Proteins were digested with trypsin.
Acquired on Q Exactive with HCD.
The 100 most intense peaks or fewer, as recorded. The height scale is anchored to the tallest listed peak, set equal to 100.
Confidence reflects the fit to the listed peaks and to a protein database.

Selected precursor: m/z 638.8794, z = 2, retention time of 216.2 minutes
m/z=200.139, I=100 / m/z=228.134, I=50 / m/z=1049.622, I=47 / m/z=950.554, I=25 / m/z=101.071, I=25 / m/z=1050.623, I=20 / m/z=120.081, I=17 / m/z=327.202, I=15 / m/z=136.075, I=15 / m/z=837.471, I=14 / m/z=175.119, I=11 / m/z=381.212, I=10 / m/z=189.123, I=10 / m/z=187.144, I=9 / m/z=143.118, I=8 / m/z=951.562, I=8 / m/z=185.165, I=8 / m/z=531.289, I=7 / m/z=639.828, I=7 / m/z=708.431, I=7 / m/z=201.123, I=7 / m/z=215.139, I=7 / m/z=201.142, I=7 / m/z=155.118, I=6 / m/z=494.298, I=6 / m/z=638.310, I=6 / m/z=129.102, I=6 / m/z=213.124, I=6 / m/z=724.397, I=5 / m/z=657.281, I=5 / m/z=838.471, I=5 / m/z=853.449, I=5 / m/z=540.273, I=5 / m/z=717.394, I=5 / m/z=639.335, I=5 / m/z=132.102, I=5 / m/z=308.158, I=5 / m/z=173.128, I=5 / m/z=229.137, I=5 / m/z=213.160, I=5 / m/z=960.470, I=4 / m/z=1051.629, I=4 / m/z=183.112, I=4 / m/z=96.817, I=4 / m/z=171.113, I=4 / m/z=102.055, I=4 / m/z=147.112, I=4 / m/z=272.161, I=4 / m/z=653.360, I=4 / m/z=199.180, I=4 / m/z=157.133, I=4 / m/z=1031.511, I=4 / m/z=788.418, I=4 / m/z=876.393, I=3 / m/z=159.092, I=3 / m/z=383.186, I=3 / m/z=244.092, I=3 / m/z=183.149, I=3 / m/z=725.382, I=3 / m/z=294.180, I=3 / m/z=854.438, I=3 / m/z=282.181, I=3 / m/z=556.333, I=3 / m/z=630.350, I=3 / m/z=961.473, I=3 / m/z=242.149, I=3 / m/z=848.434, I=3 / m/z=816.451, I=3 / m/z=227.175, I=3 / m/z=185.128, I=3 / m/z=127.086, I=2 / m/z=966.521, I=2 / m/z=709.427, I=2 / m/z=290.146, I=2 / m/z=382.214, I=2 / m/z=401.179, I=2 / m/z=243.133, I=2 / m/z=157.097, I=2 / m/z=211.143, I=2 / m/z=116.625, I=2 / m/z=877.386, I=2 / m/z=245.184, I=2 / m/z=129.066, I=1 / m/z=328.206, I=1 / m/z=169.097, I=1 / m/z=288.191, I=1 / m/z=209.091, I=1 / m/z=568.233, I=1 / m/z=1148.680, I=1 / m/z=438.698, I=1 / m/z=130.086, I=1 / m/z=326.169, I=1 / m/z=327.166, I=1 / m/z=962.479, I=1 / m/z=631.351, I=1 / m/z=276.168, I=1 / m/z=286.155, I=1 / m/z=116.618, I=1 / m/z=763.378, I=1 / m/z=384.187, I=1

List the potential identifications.
  [Carbamidomethyl]-AVVLETLLSFK | 85%
  something unlisted | 15%

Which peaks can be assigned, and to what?
147.112 is y(1) +K, 294.180 is y(2) +F, 381.212 is y(3) +S, 494.298 is y(4) +L, 708.431 is y(6) +TL, 837.471 is y(7) +E, 950.554 is y(8) +L, 1049.622 is y(9) +V, 1148.680 is y(10) +V, 129.066 is b(1) +[Carbamidomethyl]-A, 228.134 is b(2) +V, 327.202 is b(3) +V, 129.102 is y(1)-H2O, 130.086 is y(1)-NH3, 276.168 is y(2)-H2O, 101.071 is a(1), 200.139 is a(2), 173.128 is int. LS-CO, 183.112 is int. LS-H2O, 185.165 is int. VL-CO, 187.144 is int. TL-CO, 199.180 is int. LL-CO, 201.123 is int. LS, 213.160 is int. VL, 215.139 is int. TL, 227.175 is int. LL, 243.133 is int. LE, 102.055 is imm E, 120.081 is imm F, 201.142 is a(2) 13C, 229.137 is b(2) 13C, 328.206 is b(3) 13C, 382.214 is y(3) 13C, 838.471 is y(7) 13C, 951.562 is y(8) 13C, 1050.623 is y(9) 13C, 1051.629 is y(9) 13C2

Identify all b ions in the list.
b1, b2 and b3.